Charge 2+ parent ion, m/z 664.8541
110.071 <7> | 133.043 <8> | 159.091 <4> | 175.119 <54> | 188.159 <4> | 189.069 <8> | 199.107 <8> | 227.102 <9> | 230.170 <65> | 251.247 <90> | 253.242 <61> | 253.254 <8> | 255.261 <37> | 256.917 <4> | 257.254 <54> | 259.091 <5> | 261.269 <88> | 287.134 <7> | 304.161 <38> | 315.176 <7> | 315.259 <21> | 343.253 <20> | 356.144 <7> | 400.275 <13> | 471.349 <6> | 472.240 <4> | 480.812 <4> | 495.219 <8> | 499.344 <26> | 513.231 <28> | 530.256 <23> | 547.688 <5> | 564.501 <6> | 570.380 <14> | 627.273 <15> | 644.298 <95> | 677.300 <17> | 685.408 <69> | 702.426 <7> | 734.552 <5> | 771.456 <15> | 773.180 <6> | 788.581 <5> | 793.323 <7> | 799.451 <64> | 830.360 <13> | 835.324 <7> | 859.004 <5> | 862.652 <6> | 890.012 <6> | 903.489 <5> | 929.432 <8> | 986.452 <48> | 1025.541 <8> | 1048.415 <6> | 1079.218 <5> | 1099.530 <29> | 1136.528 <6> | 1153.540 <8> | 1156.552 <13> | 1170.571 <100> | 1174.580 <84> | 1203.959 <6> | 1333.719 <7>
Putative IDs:
#1 [+229.1629]-LGVADNPEER (0.99)
Modifications: a TMT 6/10/11-plex tag on the N-terminus | Theoretical neutral mass: 1327.6935 Da | Precursor error: +0.1 ppm | Cleavages seen: 8 of 9 | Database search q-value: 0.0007 | Source protein: Calpain-5 (MGAL_10B035565, A0A8B6C5I5) | Position in protein: 208-217 | Organism: Mytilus galloprovincialis | Observed mass: 1327.694 Da | Order not shown by the fragments: P7-E8
Peak assignments:
175.119 y(1)
230.170 tag ion
287.134 y(2)-NH3
304.161 y(2)
315.259 a(1)
343.253 b(1)
356.144 internal PEE
400.275 b(2)
471.349 a(3)
499.344 b(3)
513.231 y(4)-NH3
530.256 y(4)
570.380 b(4)
627.273 y(5)-NH3
644.298 y(5)
685.408 b(5)
771.456 a(6)
799.451 b(6)
830.360 y(7)
929.432 y(8)
986.452 y(9)
1025.541 b(8)

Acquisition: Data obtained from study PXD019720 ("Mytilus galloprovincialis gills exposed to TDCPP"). The sample was prepared from Mytilus galloprovincialis. The sample: run type: fraction series; material: gills; mixed conditions: control, solvent control (acetone) and TDCPP 10 µg/L at 7 and 28 days; extract: high pH reversed-phase peptide fraction; fraction: fraction 1. Digestion enzyme: trypsin. MS used: LTQ Orbitrap Elite.